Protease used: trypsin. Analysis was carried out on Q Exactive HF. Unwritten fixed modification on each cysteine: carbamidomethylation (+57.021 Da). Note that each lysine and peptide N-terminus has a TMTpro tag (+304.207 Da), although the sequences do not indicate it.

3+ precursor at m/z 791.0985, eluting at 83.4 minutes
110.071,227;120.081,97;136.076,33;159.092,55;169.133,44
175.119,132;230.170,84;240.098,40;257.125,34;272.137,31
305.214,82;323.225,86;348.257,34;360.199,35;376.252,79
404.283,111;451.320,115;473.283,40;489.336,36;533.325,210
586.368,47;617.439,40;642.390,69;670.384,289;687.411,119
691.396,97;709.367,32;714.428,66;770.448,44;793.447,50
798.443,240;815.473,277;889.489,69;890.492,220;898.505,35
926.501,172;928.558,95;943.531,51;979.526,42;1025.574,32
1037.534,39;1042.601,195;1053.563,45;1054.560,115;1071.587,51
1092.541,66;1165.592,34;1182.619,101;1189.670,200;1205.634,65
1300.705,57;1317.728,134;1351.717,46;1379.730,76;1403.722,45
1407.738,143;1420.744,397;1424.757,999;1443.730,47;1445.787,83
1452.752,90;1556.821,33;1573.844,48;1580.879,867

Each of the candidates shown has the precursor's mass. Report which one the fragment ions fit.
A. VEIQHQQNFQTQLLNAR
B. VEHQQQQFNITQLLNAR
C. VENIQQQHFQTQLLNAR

Choice B, VEHQQQQFNITQLLNAR. Matching b and y ions: 10 for A, 21 for B and 10 for C.

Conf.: 99%
Peak labels:
y1+: 175.119
y3+: 360.199
y4+: 473.283
y5+: 586.368
y6+: 714.428
y7+: 815.473
y8+: 928.558
y9+: 1042.601
y10+: 1189.670
y11+: 1317.728
y12+: 1445.787
y13+: 1573.844
b1+: 404.283
b2+: 533.325
b3+: 670.384
b4+: 798.443
b5+: 926.501
b6+: 1054.560
b7+: 1182.619
b9+: 1443.730
b10+: 1556.821
y9-NH3+: 1025.574
y11-NH3+: 1300.705
b6-NH3+: 1037.534
b7-NH3+: 1165.592
a3+: 642.390
a4+: 770.448
a5+: 898.505
internal QQ: 257.125
imm(H): 110.071
imm(F): 120.081
whole tag: 305.214